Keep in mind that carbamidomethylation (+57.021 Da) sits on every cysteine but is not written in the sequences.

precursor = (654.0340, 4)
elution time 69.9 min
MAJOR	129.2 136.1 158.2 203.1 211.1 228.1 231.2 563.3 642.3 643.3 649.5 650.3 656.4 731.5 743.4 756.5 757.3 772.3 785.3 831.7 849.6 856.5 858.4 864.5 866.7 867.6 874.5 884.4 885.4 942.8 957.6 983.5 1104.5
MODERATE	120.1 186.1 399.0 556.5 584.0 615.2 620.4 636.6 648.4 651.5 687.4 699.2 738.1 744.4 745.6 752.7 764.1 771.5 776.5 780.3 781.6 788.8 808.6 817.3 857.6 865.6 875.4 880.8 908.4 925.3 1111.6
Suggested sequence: ANEPTHFTVDCTEAGEGDVS[Phospho]VGIK, 85%
Molecular formula: C106H166N29O44PS
Theoretical neutral mass: 2612.1102 Da
Error: -1.3 ppm
Share of listed intensity explained: 21%
Cleavages seen: 6 of 23
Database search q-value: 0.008
Protein's organism: Homo sapiens
Precursor neutral mass: 2612.107 Da
Annotation:
983.5  y9
1111.6  y11
858.4  y16^2
186.1  b2
687.4  b12^2
880.8  b16^2
129.2  y1-H2O
756.5  y8-H3PO4
957.6  b18-H2O^2
158.2  a2 or b3^2
780.3  b7-NH3 or y7-NH3
120.1  immonium F
757.3  y8-H3PO4 isotope

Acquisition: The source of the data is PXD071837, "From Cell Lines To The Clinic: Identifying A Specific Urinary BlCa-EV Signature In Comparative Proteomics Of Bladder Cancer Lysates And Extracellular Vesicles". The origin of the sample is Homo sapiens. Proteins were cut into peptides with trypsin. Precursors were fragmented using HCD; instrument: Orbitrap Eclipse. MS2 resolution: low (0.5 m/z tolerance).